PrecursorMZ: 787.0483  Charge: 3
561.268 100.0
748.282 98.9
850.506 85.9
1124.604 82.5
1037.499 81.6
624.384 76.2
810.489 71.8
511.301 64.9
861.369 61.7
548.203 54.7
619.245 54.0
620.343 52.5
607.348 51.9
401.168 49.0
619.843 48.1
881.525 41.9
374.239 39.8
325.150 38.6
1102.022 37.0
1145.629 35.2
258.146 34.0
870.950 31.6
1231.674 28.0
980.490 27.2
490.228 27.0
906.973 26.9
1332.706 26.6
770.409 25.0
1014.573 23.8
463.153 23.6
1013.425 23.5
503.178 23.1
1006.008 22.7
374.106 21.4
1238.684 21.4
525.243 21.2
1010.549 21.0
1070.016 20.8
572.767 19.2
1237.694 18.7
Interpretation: [Carbamidomethyl]-VEDM[Oxidation]AELTC[Carbamidomethyl]LNEASVLHNLK
Estimated confidence: 90%
PTMs: carbamidomethylation on the N-terminus, oxidation on M4 and carbamidomethylation on C9
Formula: C98H163N27O36S2
Precursor error: +1.5 ppm
Explained intensity: 58%
Backbone bonds with an ion: 15 of 19
Residues whose order the peaks leave open: T8-C9, S14-V15, N18-K20
Assigned peaks:
a2	258.146
y3	374.239
b3	401.168
int. EDM[Oxidation]A	463.153
y4	511.301
b4	548.203
y5-17	607.348
b5	619.245
y5	624.384
b6	748.282
y7	810.489
b7	861.369
y15^2	870.950
y8	881.525
y9	1010.549
y18^2	1037.499
y19^2	1102.022
y10	1124.604
y11	1237.694

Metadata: Species of origin: Homo sapiens. Recorded for this sample: strain: FreeStyle 293-F; material: cells; treatment: vehicle (DMSO); time: 10 min. The digesting enzyme was trypsin.